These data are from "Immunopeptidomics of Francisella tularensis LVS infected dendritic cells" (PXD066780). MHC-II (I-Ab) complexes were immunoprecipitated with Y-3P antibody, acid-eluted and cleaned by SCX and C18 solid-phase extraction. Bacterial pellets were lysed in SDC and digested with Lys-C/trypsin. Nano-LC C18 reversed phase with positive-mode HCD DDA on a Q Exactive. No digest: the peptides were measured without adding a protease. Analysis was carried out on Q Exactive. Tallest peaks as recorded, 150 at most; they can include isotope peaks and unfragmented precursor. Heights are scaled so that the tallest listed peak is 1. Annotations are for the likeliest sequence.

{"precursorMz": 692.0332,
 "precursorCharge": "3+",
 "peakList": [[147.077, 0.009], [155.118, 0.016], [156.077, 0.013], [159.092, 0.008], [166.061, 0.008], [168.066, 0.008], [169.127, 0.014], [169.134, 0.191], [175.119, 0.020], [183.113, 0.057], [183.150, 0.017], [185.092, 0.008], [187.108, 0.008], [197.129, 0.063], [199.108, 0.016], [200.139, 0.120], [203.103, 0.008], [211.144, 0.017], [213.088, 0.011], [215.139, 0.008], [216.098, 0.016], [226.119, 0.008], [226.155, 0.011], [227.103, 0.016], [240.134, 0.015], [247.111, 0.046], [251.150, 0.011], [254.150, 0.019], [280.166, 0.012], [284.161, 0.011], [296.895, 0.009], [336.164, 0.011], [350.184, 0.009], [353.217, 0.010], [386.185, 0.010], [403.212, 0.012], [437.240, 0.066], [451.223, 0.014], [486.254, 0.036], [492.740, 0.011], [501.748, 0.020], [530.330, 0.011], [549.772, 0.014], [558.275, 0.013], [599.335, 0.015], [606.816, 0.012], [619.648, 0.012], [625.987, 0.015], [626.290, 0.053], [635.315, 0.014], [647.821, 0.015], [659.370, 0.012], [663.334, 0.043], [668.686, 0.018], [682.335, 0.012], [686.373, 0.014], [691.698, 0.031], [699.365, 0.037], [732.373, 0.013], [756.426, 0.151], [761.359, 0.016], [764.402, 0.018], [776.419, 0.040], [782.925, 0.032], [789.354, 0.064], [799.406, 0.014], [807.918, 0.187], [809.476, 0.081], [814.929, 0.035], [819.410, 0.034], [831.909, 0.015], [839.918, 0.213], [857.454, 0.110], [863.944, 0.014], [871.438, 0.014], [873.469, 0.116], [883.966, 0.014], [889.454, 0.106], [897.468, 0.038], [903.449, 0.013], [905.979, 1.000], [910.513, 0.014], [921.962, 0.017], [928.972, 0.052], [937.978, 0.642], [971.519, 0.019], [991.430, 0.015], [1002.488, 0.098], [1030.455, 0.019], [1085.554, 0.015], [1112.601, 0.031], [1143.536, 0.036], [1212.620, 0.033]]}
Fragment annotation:
y_2	247.111
y_3	403.212
y_5	663.334
y_6	776.419
y_7	873.469
y_7++	437.240
y_12++	732.373
y_14++	839.918
y_15++	889.454
y_16++	937.978
b_2	200.139
y_3-NH3	386.185
y_5-CH4SO	599.335
y_7-CH4SO	809.476
y_8-CH4SO	910.513
y_10-CH4SO	1112.601
y_14-CH4SO++	807.918
y_15-CH4SO++	857.454
y_16-H2O++	928.972
b_2-NH3	183.113
b_3-NH3	280.166
b_16-NH3++	905.979
int. PV-CO	169.134
int. PL-CO	183.150
int. VS	187.108
int. PV	197.129
int. TP	199.108
int. PL	211.144
int. SQ	216.098
int. KP	226.155
int. PVS	284.161
int. PVSQMR	699.365
Best hit: AKPVSQMRMATPLLM[+15.9949]RPM - 99%
Calculated monoisotopic mass: 2073.0719 Da | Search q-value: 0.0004 | Protein match: H-2 class II histocompatibility antigen gamma chain (Cd74, P04441) | Location: 84-101 | Taxon: Mus musculus | Neutral mass: 2073.078 Da | Order not fixed by the main ion series: A1-K2, S5-Q6, M7-T11, L14-M15, P17-M18